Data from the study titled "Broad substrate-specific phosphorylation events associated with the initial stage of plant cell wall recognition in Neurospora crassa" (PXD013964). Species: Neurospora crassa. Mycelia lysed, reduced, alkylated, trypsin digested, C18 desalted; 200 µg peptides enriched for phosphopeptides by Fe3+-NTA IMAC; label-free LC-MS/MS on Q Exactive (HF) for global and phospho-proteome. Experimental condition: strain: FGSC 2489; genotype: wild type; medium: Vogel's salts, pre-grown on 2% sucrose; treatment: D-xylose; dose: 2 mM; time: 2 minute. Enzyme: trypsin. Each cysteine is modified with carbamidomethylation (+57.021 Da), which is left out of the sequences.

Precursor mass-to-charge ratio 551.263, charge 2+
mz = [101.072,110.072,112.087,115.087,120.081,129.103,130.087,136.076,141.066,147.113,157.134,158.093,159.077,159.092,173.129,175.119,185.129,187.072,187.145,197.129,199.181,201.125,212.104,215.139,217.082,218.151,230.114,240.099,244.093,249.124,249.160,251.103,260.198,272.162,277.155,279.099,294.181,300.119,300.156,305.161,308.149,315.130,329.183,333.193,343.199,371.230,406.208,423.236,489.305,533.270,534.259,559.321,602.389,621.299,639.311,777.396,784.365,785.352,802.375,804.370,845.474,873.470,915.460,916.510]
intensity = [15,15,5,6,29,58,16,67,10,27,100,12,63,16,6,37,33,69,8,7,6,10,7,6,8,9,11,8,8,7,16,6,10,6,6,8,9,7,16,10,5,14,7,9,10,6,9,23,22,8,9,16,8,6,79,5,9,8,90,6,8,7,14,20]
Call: DALYSETFR 0.99
Chemical formula: C49H72N12O17
Matched intensity: 62%
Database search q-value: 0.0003
Neutral mass: 1100.511 Da
Order not fixed by the main ion series: D1-A2, S5-E6, T7-F8
Interpreted peaks: imm(R-NH3) (112.087); imm(F) (120.081); imm(Y) (136.076); int AL-CO (157.134); y1-NH3 (158.093); a2 (159.077); y1 (175.119); int AL (185.129); b2 (187.072); int SE (217.082); int TF (249.124); int LY-CO (249.160); int YS (251.103); a3 (272.162); int LY (277.155); b3 (300.156); y2-NH3 (305.161); y3-NH3 (406.208); y3 (423.236); y5-H2O (621.299); y5 (639.311); y6-H2O (784.365); y6-NH3 (785.352); y6 (802.375); y7 (915.460)